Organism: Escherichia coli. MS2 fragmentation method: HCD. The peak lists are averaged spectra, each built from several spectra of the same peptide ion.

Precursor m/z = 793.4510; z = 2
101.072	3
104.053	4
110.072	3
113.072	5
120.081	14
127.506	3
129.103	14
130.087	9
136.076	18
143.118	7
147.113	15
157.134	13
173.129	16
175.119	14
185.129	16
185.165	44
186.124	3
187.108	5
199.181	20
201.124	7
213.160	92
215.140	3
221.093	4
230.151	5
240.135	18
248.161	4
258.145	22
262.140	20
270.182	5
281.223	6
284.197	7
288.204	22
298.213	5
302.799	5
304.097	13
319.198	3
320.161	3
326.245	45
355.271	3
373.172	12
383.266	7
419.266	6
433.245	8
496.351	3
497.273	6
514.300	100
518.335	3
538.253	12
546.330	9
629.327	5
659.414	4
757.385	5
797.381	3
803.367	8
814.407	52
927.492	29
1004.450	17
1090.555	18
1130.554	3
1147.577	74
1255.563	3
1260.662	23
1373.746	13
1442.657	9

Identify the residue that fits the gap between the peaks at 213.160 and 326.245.
Delta = 113.085; match: leucine or isoleucine (L/I) (residue mass 113.084).

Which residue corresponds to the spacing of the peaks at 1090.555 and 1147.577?
The observed gap, 57.022, agrees with the residue mass of glycine (G), 57.021.

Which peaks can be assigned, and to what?
y(1): 175.119
y(2): 288.204
y(4): 514.300
y(5): 629.327
y(6): 757.385
y(7): 814.407
y(8): 927.492
y(9): 1090.555
y(10): 1147.577
y(11): 1260.662
y(12): 1373.746
b(2): 213.160
b(3): 326.245
b(5): 496.351
b(6): 659.414
y(4)-NH3: 497.273
y(7)-NH3: 797.381
y(10)-NH3: 1130.554
a(2): 185.165
GY internal: 221.093
LIG internal: 284.197
imm Q: 101.072
imm Y: 136.076

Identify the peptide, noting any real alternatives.
VILIGYLGQDPELR (prob. 99%)

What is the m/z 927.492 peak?
m/z 927.492 = y(8); the last 8 residues (LGQDPELR), charge 1+.

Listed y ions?
y1, y2, y4, y5, y6, y7, y8, y9, y10, y11 and y12.

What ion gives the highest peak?
Ion: y(4). m/z: 514.300. Corresponds to the last 4 residues (PELR), charge 1+.

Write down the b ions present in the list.
b2, b3, b5 and b6.